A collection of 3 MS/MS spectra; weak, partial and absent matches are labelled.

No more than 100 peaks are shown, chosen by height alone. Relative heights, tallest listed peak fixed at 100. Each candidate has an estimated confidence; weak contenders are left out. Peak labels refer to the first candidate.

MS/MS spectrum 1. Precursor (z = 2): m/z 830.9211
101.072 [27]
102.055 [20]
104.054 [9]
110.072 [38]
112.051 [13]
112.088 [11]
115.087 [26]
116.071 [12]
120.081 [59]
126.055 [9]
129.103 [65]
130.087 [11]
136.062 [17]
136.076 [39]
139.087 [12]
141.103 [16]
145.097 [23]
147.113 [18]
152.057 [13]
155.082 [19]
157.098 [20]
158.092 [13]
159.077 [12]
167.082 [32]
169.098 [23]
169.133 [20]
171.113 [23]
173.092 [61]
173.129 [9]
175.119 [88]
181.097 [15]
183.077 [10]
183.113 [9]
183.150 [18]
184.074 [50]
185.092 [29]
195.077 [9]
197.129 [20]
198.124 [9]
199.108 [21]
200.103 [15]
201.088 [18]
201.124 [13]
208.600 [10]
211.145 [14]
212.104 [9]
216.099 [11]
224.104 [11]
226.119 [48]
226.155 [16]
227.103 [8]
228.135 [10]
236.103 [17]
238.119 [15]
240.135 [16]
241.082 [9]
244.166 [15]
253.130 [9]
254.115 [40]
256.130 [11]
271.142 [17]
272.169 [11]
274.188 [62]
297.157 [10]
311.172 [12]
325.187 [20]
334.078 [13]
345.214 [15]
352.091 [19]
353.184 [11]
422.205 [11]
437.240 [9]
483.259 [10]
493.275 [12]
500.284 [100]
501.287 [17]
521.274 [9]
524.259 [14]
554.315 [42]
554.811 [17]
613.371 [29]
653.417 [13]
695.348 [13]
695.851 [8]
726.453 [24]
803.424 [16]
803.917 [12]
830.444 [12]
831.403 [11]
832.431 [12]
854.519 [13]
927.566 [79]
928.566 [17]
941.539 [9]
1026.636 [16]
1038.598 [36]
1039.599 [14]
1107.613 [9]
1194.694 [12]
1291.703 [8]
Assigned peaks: 175.119 y1, 500.284 y4, 613.371 y5, 726.453 y6, 854.519 y7, 941.539 y8, 1038.598 y9, 695.348 y12++, 173.092 b2, 158.092 y1-NH3, 483.259 y4-NH3, 1107.613 y10-H3PO4, 554.315 y10-H3PO4++, 1291.703 y12-H3PO4, 155.082 b2-H2O, 145.097 a2, 244.166 a3, 334.078 PSS[Phospho]-H2O internal, 352.091 PSS[Phospho] internal, 101.072 immonium Q, 112.088 immonium R-NH3, 501.287 y4 M+1, 695.851 y12++ M+1, 1039.599 y9 M+1
Candidate sequences:
* TAVPSS[Phospho]PSQLLPLDR: very high, 98%
Chemical formula: C69H118N19O26P
Intensity explained: 30%
Source protein: Myb-like domain-containing protein (NCU16541, V5IND8)
Neutral mass: 1659.828 Da

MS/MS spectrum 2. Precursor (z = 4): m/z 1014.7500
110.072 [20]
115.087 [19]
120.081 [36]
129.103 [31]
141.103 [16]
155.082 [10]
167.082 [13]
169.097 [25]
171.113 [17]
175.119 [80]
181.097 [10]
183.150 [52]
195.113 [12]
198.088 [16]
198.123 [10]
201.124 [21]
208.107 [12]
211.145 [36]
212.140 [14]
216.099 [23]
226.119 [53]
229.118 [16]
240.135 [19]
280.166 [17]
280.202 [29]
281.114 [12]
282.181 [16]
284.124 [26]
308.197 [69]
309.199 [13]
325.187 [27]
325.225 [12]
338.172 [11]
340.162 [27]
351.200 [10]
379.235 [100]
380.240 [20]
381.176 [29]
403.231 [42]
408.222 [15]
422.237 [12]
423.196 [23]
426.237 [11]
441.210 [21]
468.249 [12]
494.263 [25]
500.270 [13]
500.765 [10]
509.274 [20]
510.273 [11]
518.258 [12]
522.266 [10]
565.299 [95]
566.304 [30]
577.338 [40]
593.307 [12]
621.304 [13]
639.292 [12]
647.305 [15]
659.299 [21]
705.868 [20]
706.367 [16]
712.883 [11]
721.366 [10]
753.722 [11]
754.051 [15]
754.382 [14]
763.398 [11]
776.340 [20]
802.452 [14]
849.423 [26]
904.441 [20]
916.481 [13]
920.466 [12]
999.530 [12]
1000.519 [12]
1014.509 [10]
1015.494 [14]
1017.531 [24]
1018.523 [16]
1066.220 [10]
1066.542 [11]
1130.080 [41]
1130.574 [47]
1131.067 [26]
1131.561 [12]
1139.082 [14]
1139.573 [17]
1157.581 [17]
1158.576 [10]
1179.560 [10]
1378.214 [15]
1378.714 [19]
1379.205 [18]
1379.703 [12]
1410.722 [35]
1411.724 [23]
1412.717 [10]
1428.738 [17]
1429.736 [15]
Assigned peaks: 175.119 y1, 403.231 y3, 518.258 y4, 647.305 y5, 776.340 y6, 904.441 y7, 1017.531 y8, 509.274 y8++, 284.124 b3, 381.176 b4, 494.263 b5, 565.299 b6, 763.398 b8, 1157.581 y10-H3PO4, 1410.722 y13-H3PO4, 705.868 y13-H3PO4++, 1130.080 y21-H3PO4++, 1378.214 y26-H3PO4++, 1428.738 y27-H3PO4++, 282.181 PIA internal, 308.197 PPI internal, 325.187 PLN internal, 340.162 PQN internal, 379.235 PPIA internal, 426.237 NTPL internal, 441.210 TPQN internal, 500.270 IKEE internal, 522.266 PISSH internal, 577.338 PPIAPT internal, 593.307 PISSHA internal, 110.072 immonium H, 309.199 PPI internal M+1, 380.240 PPIA internal M+1, 566.304 b6 M+1, 706.367 y13-H3PO4++ M+1, 1130.574 y21-H3PO4++ M+1, 1131.067 y21-H3PO4++ M+2, 1131.561 y21-H3PO4++ M+3, 1158.576 y10-H3PO4 M+1, 1378.714 y26-H3PO4++ M+1, 1379.205 y26-H3PO4++ M+2, 1379.703 y26-H3PO4++ M+3, 1411.724 y13-H3PO4 M+1, 1412.717 y13-H3PO4 M+2
Candidate sequences:
* ADPPIAPTPQNTPLNTAPISSHAQQPGVAS[Phospho]IKEEDLDR: very high, 99%
Chemical formula: C171H276N49O63P
Intensity explained: 56%
Source protein: Nucleosome assembly protein (naf-1, F5HGC3)
Neutral mass: 4054.971 Da

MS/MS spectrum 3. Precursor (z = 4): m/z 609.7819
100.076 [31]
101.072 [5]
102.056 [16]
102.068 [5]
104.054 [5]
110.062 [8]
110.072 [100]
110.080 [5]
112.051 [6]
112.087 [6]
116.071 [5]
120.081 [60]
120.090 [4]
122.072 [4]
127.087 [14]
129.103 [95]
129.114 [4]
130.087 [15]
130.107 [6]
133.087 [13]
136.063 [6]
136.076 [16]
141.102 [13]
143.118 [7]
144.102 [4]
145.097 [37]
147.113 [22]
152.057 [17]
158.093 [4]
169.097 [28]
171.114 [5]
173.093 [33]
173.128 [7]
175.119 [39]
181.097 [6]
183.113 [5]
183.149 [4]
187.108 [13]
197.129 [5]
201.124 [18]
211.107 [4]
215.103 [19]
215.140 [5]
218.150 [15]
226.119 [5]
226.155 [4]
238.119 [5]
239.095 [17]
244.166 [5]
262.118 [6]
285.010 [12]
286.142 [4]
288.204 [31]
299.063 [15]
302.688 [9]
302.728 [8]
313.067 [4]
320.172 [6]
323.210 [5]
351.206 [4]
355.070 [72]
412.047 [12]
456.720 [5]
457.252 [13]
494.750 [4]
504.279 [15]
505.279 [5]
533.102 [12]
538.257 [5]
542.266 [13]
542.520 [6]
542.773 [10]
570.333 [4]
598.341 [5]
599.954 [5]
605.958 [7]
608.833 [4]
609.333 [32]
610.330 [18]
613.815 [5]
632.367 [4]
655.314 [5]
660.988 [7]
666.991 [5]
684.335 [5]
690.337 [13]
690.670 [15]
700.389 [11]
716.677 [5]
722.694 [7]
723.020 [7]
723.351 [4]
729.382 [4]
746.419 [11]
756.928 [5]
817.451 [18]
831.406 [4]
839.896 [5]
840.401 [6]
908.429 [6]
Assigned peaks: 175.119 y1, 288.204 y2, 504.279 y4, 632.367 y5, 746.419 y6, 817.451 y7, 613.815 y11++, 839.896 y15++, 908.429 y16++, 605.958 y16+++, 173.093 b2, 158.093 y1-NH3, 729.382 y6-NH3, 145.097 a2, 102.056 immonium E, 110.072 immonium H, 112.087 immonium R-NH3, 129.114 immonium R, 505.279 y4 M+1, 840.401 y15++ M+1
Candidate sequences:
* ATPAS[Phospho]LHGEEHTNGHANKSELR: moderate, 75%
* AT[Phospho]PASLHGEEHTNGHANKSELR: very low, 15%
The fragments leave the site open.
Source protein: Reticulon-like protein (NCU06361, V5ING7)
Neutral mass: 2435.098 Da

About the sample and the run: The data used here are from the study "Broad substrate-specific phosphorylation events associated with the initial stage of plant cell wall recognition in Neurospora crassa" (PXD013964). The material is from Neurospora crassa. The proteins underwent trypsin digestion. Mass spectrometer: Q Exactive.